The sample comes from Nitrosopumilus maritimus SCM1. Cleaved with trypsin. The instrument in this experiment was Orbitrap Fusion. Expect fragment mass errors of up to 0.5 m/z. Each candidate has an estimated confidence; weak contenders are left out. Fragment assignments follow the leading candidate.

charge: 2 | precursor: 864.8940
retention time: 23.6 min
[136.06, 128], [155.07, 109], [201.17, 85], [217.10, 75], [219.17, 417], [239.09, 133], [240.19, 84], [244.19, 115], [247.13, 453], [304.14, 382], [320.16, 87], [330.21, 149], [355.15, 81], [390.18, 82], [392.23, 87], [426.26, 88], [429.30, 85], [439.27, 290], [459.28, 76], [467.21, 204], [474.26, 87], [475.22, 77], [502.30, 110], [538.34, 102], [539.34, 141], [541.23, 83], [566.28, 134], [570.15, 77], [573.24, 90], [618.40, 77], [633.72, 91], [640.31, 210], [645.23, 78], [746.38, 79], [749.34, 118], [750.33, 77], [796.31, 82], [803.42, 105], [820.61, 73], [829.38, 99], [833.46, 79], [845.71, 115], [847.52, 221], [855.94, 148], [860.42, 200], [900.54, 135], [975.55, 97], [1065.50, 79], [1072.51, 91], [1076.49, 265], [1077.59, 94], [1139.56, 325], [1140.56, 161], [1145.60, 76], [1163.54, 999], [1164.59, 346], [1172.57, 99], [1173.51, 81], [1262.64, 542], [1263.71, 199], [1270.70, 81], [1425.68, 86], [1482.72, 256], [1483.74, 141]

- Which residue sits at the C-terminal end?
  Lysine, written K.

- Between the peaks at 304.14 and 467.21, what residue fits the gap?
  A difference of 163.07 is observed; it matches tyrosine (Y), residue mass 163.06.

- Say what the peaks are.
  392.23: y4
539.34: y5 +F
640.31: y6 +T
803.42: y7 +Y
860.42: y8 +G
975.55: y9 +D
1076.49: y10 +T
1163.54: y11 +S
1262.64: y12 +V
1425.68: y13 +Y
1482.72: y14 +G
247.13: b2 +M(+15.99)V
304.14: b3 +G
467.21: b4 +Y
566.28: b5 +V
217.10: y2-NH3
1145.60: y11-H2O
1172.57: b11-H2O
219.17: a2
439.27: a4
538.34: a5
855.94: parent-H2O 2+
136.06: Y immonium
1077.59: y10 13C
1164.59: y11 13C
1173.51: b11-H2O 13C
1263.71: y12 13C
1483.74: y14 13C

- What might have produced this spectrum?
  #1 M(+15.99)VGYVSTDGYTFTGSK [0.99]

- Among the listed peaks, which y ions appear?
  y4, y5, y6, y7, y8, y9, y10, y11, y12, y13 and y14.

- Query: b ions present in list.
  b2, b3, b4 and b5.